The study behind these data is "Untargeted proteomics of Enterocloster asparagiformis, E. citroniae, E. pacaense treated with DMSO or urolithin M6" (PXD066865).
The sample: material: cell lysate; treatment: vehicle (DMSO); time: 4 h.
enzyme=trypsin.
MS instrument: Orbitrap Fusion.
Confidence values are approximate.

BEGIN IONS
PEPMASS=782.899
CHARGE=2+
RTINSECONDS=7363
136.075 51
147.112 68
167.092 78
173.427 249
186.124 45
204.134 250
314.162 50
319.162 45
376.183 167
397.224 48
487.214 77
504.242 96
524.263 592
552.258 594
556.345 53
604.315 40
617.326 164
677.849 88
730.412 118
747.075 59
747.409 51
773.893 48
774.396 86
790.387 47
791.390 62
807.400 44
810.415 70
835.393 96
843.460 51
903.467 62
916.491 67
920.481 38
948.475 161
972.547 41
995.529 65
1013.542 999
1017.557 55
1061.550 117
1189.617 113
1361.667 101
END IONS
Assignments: 147.112 y1 | 186.124 y2-H2O | 204.134 y2 | 319.162 y3 | 376.183 y4 | 397.224 internal-PWL | 487.214 y5-NH3 | 504.242 y5 | 524.263 a5 | 552.258 b5 | 604.315 y11²⁺ | 617.326 y6 | 677.849 y12²⁺ | 730.412 y7 | 773.893 prec-H2O²⁺ | 774.396 prec-H2O²⁺ iso1 | 807.400 a7 | 835.393 b7 | 916.491 y8 | 920.481 a8 | 948.475 b8 | 995.529 y9-H2O | 1013.542 y9 | 1061.550 b9 | 1189.617 b10 | 1361.667 b12
Proposed sequence: [-17.0265]-QVFGHPWLLQGDGK
Match confidence: 99%
PTMs: cyclisation to pyroglutamate on the N-terminus
Monoisotopic mass: 1563.7834 Da
Bond coverage: 11 of 13
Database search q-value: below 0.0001
Measured neutral mass: 1563.783 Da
Probably mixed in: RYANIGDIIVASVKDATPGGVVK [z=3] - 556.345 y6 | 790.387 b7 | 843.460 y9 | 903.467 b8